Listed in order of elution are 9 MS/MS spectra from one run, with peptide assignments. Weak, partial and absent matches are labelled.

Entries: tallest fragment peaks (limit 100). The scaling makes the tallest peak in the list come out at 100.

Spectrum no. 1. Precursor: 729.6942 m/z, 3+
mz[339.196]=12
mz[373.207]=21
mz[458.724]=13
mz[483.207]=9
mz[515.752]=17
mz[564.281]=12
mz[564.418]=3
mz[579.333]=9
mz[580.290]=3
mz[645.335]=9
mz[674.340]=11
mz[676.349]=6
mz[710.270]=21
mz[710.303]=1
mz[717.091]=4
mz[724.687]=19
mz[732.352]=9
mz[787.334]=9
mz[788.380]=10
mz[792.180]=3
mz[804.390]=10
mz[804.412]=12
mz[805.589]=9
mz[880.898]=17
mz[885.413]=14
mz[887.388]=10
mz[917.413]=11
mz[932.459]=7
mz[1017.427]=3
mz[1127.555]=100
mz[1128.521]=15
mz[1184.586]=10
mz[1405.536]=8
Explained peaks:
373.207: y3 +EPK
788.380: y8
917.413: y9 +E
515.752: y10^2+ +I
1127.555: y11 +P
564.281: y11^2+
676.349: b6
804.412: b7 +Q
932.459: b8 +Q
804.390: y15-18^2+
Match: (cam)-GPRPPNQQQPIEGSDGVEPK
Match probability: 0.35
Alternative assignments: other [0.65]

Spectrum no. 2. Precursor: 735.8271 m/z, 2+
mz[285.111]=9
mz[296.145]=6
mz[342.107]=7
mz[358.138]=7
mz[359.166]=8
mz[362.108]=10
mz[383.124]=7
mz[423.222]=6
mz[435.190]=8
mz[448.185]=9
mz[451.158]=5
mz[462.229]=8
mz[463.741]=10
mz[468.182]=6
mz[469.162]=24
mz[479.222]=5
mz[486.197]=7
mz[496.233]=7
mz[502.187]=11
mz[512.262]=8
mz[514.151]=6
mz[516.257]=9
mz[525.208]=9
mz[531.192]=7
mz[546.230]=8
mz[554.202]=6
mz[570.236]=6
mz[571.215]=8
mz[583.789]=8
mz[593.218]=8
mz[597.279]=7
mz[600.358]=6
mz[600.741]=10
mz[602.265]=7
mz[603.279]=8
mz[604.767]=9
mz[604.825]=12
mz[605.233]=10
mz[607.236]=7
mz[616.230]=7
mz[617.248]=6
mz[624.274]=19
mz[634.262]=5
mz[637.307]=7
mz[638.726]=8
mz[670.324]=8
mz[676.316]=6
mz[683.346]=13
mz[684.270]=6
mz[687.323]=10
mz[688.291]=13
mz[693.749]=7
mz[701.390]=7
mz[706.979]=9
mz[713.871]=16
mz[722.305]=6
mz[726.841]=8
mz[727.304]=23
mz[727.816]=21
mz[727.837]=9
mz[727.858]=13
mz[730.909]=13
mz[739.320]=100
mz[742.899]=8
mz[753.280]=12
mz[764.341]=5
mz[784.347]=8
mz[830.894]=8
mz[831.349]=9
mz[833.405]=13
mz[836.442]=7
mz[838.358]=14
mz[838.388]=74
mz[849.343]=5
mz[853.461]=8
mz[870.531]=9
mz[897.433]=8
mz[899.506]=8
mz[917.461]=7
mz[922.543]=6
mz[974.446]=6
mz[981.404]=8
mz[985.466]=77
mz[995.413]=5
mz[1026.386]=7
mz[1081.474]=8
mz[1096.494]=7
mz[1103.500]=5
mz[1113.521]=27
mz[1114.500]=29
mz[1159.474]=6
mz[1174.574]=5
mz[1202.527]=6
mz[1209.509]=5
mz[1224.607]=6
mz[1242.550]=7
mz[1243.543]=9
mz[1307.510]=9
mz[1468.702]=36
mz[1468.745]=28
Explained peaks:
423.222: y3 +FEK
739.320: y6 +DNS
838.388: y7 +V
985.466: y8 +F
1113.521: y9 +Q
1242.550: y10 +E
358.138: b3 +(cam)-GNE
486.197: b4 +Q
722.305: y6-17
1096.494: y9-17
468.182: b4-18
469.162: b4-17
616.230: b5-17
1307.510: b11-17
727.304: precursor-17^2+
1243.543: y10 M+1
Match: (cam)-GNEQFVDNSFEK
Match probability: 0.25
Alternative assignments: GNE(cam)QFVDNSFEK [0.10]; other [0.65]
Same sequence; the site is what is uncertain.

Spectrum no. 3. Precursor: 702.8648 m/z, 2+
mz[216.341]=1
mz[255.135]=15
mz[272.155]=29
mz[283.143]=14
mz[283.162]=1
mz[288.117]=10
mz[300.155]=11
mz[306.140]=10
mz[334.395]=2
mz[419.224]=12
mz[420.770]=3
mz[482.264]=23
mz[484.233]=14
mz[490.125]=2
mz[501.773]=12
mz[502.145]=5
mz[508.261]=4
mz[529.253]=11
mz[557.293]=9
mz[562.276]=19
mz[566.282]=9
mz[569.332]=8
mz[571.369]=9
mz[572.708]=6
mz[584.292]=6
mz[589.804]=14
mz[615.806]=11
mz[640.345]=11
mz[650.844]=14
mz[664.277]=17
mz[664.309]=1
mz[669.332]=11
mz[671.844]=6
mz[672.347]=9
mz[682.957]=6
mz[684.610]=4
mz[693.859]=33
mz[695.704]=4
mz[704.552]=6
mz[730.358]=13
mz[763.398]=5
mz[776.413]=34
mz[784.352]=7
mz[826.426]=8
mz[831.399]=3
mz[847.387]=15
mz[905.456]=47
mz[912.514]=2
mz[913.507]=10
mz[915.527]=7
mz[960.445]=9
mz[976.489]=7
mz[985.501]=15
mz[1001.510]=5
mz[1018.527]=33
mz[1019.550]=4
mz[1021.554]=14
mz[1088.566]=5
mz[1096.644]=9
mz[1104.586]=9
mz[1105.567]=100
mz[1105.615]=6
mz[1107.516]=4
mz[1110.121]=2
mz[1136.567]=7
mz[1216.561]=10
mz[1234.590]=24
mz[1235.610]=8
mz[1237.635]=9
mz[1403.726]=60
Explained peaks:
562.276: y5
776.413: y7 +TL
905.456: y8 +E
1018.527: y9 +L
1105.567: y10 +S
1234.590: y11 +E
300.155: b2 +(cam)-LE
730.358: b6
1001.510: b9 +LSA
482.264: b4-18
272.155: a2
693.859: precursor-18^2+
288.117: SAE internal
Match: (cam)-LESLETLSAEQK
Match probability: 0.70
Alternative assignments: other [0.30]

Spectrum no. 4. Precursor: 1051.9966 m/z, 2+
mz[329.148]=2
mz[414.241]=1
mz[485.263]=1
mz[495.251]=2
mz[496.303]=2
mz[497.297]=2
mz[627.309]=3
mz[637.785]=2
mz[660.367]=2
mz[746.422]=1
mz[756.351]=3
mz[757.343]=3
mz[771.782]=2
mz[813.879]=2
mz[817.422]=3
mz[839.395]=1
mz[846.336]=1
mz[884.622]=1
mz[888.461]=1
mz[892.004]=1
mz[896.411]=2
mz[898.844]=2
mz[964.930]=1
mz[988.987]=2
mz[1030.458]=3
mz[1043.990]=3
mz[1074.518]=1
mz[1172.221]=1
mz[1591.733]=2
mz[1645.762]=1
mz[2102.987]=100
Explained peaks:
496.303: y4
817.422: y7 +ASY
888.461: y8 +A
329.148: b3 +(cam)-AAE
627.309: b6 +IAN
756.351: b7 +E
964.930: b18^2+
495.251: b5-18
839.395: b8-18
896.411: b9-18
2102.987: precursor
Match: (cam)-AAEIANETGDWAASYHLAR
Match probability: 0.35
Alternative assignments: other [0.65]

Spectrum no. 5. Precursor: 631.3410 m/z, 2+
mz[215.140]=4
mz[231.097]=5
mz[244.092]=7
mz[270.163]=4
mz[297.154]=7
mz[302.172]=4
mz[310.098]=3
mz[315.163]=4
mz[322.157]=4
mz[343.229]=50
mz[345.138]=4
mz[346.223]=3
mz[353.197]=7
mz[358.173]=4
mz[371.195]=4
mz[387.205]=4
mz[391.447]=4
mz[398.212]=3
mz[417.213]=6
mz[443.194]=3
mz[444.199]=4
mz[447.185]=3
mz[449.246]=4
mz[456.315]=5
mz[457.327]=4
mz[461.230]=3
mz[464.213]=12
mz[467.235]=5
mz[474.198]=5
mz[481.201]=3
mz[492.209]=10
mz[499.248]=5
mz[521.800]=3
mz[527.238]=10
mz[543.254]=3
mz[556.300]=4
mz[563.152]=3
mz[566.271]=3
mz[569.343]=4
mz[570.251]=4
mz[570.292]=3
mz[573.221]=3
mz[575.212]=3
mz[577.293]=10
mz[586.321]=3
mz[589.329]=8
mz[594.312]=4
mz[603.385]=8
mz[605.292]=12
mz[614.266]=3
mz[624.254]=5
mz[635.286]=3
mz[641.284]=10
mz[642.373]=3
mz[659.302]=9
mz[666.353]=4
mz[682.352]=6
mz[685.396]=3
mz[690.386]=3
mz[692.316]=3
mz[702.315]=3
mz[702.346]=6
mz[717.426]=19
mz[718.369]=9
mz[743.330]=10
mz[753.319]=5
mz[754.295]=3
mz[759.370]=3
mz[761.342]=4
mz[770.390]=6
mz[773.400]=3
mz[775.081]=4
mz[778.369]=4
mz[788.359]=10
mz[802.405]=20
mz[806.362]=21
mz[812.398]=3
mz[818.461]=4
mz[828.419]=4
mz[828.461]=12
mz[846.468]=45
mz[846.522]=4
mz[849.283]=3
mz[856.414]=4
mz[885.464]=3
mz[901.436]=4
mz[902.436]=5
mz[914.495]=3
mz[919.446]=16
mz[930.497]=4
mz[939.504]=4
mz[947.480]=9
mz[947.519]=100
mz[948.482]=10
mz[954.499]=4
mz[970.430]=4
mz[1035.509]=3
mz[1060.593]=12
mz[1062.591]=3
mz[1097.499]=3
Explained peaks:
343.229: y3 +PVK
456.315: y4 +I
603.385: y5 +F
717.426: y6 +N
846.468: y7 +E
947.519: y8 +T
1060.593: y9 +I
315.163: b3 +(cam)-GSI
659.302: b6 +TEN
806.362: b7 +F
919.446: b8 +I
828.461: y7-18
930.497: y8-17
521.800: y9-18^2+
297.154: b3-18
527.238: b5-18
641.284: b6-18
788.359: b7-18
901.436: b8-18
902.436: b8-17
778.369: a7
215.140: IT internal
231.097: TE internal
244.092: EN internal
345.138: TEN internal
492.209: TENF internal
Match: (cam)-GSITENFIPVK
Match probability: 0.65
Alternative assignments: other [0.35]

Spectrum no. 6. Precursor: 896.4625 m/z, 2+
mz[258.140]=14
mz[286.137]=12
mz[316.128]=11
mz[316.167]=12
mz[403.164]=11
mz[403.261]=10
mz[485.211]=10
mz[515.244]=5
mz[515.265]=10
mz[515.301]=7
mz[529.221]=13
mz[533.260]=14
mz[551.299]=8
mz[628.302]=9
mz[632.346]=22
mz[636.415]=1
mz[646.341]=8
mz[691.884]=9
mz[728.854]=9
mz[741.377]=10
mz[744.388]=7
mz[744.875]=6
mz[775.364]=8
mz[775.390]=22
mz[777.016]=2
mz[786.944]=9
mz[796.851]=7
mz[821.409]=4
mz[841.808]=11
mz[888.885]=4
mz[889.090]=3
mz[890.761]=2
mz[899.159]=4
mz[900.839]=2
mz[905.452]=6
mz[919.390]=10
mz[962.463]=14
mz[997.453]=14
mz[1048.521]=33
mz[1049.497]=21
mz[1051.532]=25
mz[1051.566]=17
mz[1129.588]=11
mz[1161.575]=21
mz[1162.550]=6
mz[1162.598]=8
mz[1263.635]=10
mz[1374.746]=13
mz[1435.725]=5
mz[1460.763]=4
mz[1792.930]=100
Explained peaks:
646.341: y7
775.390: y8 +E
1051.532: y10 +YI
632.346: y12^2+ +VI
1435.725: y14 +GD
286.137: b2 +(cam)-VE
529.221: b5 +AGD
741.377: b7 +VI
744.875: y15-18^2+
258.140: a2
Match: (cam)-VEAGDVIYIEANSGAVK
Match probability: 0.40
Alternative assignments: other [0.60]

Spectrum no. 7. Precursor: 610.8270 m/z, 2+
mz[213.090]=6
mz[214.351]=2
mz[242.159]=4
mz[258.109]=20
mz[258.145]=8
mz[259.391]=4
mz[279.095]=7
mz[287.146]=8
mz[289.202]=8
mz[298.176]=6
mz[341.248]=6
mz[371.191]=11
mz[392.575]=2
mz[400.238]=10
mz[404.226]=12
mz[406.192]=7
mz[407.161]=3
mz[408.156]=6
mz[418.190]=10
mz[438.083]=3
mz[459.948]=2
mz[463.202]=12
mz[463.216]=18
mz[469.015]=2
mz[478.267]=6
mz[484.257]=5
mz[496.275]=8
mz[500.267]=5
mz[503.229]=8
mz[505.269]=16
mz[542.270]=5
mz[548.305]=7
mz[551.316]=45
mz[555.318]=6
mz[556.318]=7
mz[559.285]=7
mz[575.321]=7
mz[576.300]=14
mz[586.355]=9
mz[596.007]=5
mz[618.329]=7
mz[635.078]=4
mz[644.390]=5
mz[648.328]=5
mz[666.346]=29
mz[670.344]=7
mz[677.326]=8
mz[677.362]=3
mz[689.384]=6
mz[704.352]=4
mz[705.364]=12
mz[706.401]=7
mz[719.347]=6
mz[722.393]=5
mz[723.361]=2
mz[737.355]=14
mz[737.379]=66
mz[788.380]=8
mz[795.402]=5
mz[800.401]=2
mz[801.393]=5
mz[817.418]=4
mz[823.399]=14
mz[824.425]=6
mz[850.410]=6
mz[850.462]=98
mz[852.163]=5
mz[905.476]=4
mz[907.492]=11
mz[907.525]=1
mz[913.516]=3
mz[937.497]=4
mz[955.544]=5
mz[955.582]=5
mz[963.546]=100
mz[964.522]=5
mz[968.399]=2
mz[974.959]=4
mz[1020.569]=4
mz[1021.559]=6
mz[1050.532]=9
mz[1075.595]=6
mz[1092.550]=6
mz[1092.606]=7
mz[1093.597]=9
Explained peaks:
551.316: y4
666.346: y5 +D
737.379: y6 +A
850.462: y7 +L
963.546: y8 +L
1092.606: y9 +E
258.109: b2 +(cam)-AE
371.191: b3 +L
555.318: b5 +LA
670.344: b6 +D
258.145: y2-17
648.328: y5-18
279.095: DY internal
463.216: LADY internal
Match: (cam)-AELLADYLQK
Match probability: 0.65
Alternative assignments: other [0.35]

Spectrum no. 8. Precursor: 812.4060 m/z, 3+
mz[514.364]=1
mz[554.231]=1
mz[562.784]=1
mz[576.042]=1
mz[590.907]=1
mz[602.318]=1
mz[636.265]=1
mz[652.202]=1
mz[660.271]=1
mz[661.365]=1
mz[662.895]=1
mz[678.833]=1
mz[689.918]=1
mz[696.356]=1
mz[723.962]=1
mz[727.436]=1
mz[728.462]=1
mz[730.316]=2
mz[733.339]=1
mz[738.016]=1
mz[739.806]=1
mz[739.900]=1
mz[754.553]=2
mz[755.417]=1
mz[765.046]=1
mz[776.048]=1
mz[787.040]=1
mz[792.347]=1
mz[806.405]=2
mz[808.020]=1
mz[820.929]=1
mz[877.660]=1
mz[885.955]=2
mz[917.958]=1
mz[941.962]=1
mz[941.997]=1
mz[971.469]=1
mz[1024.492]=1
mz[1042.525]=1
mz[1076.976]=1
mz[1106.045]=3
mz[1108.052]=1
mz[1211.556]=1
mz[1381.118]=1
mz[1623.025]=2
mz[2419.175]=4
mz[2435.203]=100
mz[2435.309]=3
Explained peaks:
1024.492: y8
820.929: y14^2+
1106.045: y19^2+
554.231: b5
806.405: precursor-18^3+
2435.203: precursor
Match: SHQNSIQSLLFGVH(cam)LDSNEPR
Match probability: 0.25
Alternative assignments: SHQNSIQSLLFGVHLD(cam)SNEPR [0.05]; SHQNSIQSLLFGVHLDSNE(cam)PR [0.05]; other [0.65]
Same sequence; the site is what is uncertain.

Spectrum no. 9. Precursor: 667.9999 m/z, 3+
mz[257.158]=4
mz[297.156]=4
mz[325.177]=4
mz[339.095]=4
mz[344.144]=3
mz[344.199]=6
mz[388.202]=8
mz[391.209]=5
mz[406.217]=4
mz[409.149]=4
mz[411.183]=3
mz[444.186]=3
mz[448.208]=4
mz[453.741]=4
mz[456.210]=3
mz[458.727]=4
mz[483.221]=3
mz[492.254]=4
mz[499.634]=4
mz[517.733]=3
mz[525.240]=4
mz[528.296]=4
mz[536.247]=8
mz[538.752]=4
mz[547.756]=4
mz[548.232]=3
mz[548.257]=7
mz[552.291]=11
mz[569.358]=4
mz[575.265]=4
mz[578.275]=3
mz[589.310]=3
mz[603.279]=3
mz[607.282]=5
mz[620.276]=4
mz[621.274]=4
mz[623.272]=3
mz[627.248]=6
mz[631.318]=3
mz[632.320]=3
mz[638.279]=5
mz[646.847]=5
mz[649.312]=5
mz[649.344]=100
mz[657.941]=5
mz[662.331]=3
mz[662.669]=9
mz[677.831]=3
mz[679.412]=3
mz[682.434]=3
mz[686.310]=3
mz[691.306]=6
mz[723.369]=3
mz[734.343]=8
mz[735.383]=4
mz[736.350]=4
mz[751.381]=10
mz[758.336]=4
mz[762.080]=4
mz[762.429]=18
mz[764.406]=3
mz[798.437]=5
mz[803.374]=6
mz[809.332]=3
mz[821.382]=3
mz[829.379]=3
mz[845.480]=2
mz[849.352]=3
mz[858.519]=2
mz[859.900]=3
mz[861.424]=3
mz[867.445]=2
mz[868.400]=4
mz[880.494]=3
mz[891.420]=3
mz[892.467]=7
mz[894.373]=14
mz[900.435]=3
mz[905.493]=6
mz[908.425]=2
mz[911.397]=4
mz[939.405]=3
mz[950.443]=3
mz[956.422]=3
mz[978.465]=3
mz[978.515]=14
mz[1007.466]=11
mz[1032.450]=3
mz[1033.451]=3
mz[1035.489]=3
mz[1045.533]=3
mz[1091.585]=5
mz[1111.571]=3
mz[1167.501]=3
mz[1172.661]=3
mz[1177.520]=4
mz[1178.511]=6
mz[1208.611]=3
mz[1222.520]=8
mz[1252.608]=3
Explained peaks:
552.291: y4
649.344: y5 +P
325.177: y5^2+
762.429: y6 +L
978.515: y8 +SE
1091.585: y9 +L
638.279: b5
751.381: b6 +I
911.397: b7 +C(cam)
456.210: b7^2+
388.202: y3-17
632.320: y5-17
900.435: y15-17^2+
483.221: b4-18
620.276: b5-18
734.343: b6-17
894.373: b7-17
1007.466: b8-17
547.756: b9-17^2+
257.158: a2
344.199: a3
723.369: a6
662.331: precursor-17^3+
Match: (cam)-QVSEHIC(cam)LSELPFVMR
Match probability: 0.30
Alternative assignments: other [0.70]

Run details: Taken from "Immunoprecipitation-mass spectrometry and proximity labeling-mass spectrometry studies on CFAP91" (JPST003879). organism=Mus musculus. Experimental condition: method: nanoLC-MS/MS, timsTOF Pro. Cleavage enzyme: trypsin.